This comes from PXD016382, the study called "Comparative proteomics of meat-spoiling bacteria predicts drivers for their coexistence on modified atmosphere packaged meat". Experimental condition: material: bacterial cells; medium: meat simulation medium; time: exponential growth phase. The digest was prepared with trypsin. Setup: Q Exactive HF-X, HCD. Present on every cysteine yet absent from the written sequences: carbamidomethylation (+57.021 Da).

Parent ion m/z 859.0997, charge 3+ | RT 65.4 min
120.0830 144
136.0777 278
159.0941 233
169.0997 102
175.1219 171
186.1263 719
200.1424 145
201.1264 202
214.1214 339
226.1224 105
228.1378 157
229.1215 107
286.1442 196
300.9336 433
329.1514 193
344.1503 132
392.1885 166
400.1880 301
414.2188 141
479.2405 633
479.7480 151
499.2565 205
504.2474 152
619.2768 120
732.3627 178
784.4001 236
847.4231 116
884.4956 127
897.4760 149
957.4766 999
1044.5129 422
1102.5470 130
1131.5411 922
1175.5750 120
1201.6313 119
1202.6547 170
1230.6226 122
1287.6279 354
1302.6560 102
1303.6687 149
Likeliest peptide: NVDAVDGILYDLGVSSPQLDEAER
Estimated probability: 99%
Elemental formula: C110H175N29O42
Share of listed intensity explained: 74%
Cleavages seen: 16 of 23
Protein match: Ribosomal RNA small subunit methyltransferase H (rsmH, A0A1D2KU25)
Protein's organism: Brochothrix thermosphacta
Measured neutral mass: 2574.277 Da
Peaks accounted for:
957.4766	y8
1131.5411	y10
186.1263	a2
479.2405	y8²⁺
1044.5129	y9
1287.6279	y12
214.1214	b2
400.1880	b4
136.0777	Y immonium
784.4001	b8
499.2565	b5
201.1264	int(DL-CO)
286.1442	int(VDA)
329.1514	b3
732.3627	y6
175.1219	y1
392.1885	int(LYD)
504.2474	y4
897.4760	b9
1230.6226	y11
619.2768	y5
1175.5750	b11
229.1215	int(DL)
226.1224	int(PQ)